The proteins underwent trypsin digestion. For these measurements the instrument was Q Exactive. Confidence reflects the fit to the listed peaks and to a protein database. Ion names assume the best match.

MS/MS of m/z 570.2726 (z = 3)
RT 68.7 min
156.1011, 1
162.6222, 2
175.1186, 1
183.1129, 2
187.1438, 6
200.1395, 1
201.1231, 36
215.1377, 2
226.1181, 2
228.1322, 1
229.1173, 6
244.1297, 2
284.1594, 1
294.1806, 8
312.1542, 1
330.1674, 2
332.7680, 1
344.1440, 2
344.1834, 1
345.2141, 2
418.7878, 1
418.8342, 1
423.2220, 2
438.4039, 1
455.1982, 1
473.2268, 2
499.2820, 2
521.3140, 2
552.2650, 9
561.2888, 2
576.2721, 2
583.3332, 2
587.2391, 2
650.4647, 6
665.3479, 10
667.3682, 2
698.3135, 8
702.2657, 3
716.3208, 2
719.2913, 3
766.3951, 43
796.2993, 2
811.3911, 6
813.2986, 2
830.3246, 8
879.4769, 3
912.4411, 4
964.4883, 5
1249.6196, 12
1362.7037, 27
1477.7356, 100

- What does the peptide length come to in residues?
  14 residues.

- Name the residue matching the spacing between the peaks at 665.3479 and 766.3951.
  gap=101.0472; residue=threonine (T); residue mass=101.0477

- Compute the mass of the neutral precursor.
  Evaluating 3 × (m/z − 1.00728) gives 1707.796 Da.

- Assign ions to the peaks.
  294.18: y2; 423.22: y3; 552.27: y4; 665.35: y5; 766.40: y6; 879.48: y7; 244.13: b2; 587.24: b5; 702.27: b6; 830.32: b7; 226.12: b2-H2O; 813.30: b7-NH3

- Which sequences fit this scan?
  DKNNDDQITLEEFK, very strong, 99%